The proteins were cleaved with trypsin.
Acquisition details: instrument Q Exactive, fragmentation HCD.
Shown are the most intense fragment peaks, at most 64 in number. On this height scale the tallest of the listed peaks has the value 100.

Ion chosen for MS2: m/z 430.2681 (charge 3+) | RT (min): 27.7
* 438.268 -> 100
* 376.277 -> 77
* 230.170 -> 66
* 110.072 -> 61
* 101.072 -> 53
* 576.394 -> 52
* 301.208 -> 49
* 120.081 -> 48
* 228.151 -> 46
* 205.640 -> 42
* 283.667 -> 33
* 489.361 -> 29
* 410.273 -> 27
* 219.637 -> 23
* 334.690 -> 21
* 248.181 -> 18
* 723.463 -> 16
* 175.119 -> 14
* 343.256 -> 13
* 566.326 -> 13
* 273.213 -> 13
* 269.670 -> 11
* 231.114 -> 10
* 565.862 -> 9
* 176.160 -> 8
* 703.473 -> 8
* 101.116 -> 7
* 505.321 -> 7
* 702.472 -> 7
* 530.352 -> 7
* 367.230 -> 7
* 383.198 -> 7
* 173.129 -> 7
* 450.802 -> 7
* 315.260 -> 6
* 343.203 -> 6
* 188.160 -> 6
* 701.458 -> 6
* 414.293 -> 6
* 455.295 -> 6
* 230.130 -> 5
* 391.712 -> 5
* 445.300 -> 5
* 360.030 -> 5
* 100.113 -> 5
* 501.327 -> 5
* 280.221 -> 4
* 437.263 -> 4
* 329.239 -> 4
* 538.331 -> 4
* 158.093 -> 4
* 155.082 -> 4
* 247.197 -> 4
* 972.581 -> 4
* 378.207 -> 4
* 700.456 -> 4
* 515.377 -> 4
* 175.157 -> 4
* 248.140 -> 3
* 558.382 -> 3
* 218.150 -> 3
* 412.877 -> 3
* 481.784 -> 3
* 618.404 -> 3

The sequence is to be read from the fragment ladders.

With m/z 430.2681 and charge 3+, the precursor has a neutral mass of 1287.782 Da.

y-ion series, C-terminus onward, starting at 19.018 (water plus a proton):
y1 376.277: +357.259 = K(+229.16)
y2 489.361: +113.084 = L/I
y3 576.394: +87.033 = S
y4 723.463: +147.069 = F
How far from the last y ion to MH+? 565.33 = residues not identified by this step

Reading from the N-terminal end, the b series starts at a proton (1.007):
b1 301.208: +300.201 = A with the terminal +229.16
b2 438.268: +137.060 = H
b3 566.326: +128.058 = Q

Peptide: [TMT6plex]-AHQFSIK[TMT6plex] | calculated mass: 1287.771 Da. The steps do not tell L from I, so the letters chosen there are not shown by the ladders.

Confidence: probable, 90%
Annotation: y1 at 376.277; y2 at 489.361; y3 at 576.394; y4 at 723.463; b1 at 301.208; b2 at 438.268; b2^2 at 219.637; b3 at 566.326; b3^2 at 283.667; y3-18 at 558.382; b5-18^2 at 391.712; a1 at 273.213; a2 at 410.273; a3 at 538.331; imm(Q) at 101.072; imm(H) at 110.072; imm(F) at 120.081; cleaved tag at 230.170